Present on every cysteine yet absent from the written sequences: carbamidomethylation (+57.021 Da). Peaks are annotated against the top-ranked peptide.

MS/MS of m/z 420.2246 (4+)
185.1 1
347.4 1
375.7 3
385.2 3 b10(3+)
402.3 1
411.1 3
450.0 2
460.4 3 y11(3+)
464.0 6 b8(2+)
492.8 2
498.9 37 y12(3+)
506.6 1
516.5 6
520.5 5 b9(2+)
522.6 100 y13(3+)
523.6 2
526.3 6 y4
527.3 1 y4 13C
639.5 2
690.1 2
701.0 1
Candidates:
1. IADDAFRHILTFMK, 0.99
PTMs: none | Chemical formula: C77H120N20O20S | Monoisotopic mass: 1676.8708 Da | Matched intensity: 85% | Cleavages seen: 6 of 13 | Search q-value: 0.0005 | From protein: Uncharacterized peptidase YqhT (yqhT, P54518) | Protein's organism: Bacillus subtilis | Observed mass: 1676.869 Da | Order not shown by the fragments: D4-H8, T11-K14

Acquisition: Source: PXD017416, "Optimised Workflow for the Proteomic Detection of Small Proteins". Source species: Bacillus subtilis subsp. subtilis str. 168. Conditions of this sample: strain: 168 trp+; material: cells (intracellular proteins); extract: Lys-C digest; method: LTQ Orbitrap Elite, CID. Fragmentation: CID. Fragment masses are of low resolution, good to about 0.5 m/z.